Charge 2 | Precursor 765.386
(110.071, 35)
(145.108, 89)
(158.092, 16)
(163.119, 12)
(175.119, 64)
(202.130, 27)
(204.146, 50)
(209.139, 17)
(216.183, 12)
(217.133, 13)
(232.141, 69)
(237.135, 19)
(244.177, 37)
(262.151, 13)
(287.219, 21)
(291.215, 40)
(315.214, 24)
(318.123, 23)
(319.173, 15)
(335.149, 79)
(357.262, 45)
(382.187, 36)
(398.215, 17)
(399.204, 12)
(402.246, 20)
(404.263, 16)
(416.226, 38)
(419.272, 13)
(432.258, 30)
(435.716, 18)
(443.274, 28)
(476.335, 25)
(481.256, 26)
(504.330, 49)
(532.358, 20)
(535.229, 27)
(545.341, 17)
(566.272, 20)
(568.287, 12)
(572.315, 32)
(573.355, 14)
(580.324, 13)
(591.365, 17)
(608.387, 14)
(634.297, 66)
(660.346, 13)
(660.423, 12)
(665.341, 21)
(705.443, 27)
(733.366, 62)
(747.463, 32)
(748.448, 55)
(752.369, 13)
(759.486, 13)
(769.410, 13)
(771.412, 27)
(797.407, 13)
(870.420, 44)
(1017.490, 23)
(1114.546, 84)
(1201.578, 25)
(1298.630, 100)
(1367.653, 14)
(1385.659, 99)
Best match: [iTRAQ4plex]-SPSPFHVVAEC[Carbamidomethyl]R 99%
Chemical formula: C64[13C]3H104N19[15N]O19S | Intensity explained: 57% | Backbone bonds with an ion: 10 of 11 | Precursor neutral mass: 1528.757 Da
Peak labels:
y11: 1298.630
cleaved tag: 145.108
y9: 1114.546
y2: 335.149
b1: 232.141
y5: 634.297
y1: 175.119
y6: 733.366
a1: 204.146
y7: 870.420
b3: 416.226
int PFH: 382.187
H immonium: 110.071
y4: 535.229
int PFHV: 481.256
y10: 1201.578
y8: 1017.490
y2-NH3: 318.123
int PSPFHV: 665.341
int PSPFH: 566.272
int HV: 237.135
y7^2: 435.716
b3-H2O: 398.215
int HV-CO: 209.139
y1-NH3: 158.092
a6: 769.410
int PFHVV: 580.324
b5: 660.346
b6: 797.407
b6^2: 399.204

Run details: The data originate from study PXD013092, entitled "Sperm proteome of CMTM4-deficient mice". Organism of origin: Mus musculus. Conditions of this sample: material: sperm; itraq mix: Cmtm4 knockout and wild type. The protease here was trypsin. Instrument used: Q Exactive.